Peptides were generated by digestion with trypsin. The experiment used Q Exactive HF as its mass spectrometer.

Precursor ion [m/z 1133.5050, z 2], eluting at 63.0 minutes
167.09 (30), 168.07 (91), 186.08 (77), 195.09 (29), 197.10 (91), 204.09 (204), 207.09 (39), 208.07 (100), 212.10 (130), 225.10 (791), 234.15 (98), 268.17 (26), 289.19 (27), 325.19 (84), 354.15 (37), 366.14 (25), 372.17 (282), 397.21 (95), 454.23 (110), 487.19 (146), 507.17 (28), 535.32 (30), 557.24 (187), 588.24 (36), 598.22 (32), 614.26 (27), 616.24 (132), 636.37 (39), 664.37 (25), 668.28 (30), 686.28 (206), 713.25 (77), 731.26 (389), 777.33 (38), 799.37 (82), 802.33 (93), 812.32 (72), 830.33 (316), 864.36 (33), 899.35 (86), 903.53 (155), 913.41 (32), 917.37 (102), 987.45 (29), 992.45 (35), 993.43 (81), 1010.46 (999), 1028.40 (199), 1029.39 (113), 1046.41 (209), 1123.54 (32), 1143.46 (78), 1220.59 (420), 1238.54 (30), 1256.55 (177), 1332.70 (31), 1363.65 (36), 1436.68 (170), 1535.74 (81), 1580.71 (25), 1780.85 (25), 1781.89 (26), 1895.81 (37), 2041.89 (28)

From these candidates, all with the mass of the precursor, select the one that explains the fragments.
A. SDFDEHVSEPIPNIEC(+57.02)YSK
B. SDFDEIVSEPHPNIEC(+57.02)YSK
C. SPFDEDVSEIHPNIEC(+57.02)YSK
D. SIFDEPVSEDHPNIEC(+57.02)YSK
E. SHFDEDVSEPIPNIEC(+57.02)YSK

The answer is SHFDEDVSEPIPNIEC(+57.02)YSK, option E.

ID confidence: 0.99
Peak assignments: 234.15 (y2); 397.21 (y3); 557.24 (y4); 686.28 (y5); 799.37 (y6); 913.41 (y7); 1010.46 (y8); 1123.54 (y9); 1220.59 (y10); 1436.68 (y12); 1535.74 (y13); 2041.89 (y17); 225.10 (b2); 372.17 (b3); 487.19 (b4); 616.24 (b5); 731.26 (b6); 830.33 (b7); 917.37 (b8); 1046.41 (b9); 1143.46 (b10); 1256.55 (b11); 1580.71 (b14); 668.28 (y5-18); 992.45 (y8-18); 993.43 (y8-17); 207.09 (b2-18); 354.15 (b3-18); 598.22 (b5-18); 713.25 (b6-18); 812.32 (b7-18); 899.35 (b8-18); 1028.40 (b9-18); 1238.54 (b11-18); 197.10 (a2); 588.24 (a5); 212.10 (int(PN)); 325.19 (int(IPN)); 454.23 (int(PNIE)); 507.17 (int(FDED)); 535.32 (int(PIPNI)); 614.26 (int(PNIEC(+57.02))); 664.37 (int(PIPNIE)); 777.33 (int(PNIEC(+57.02)Y))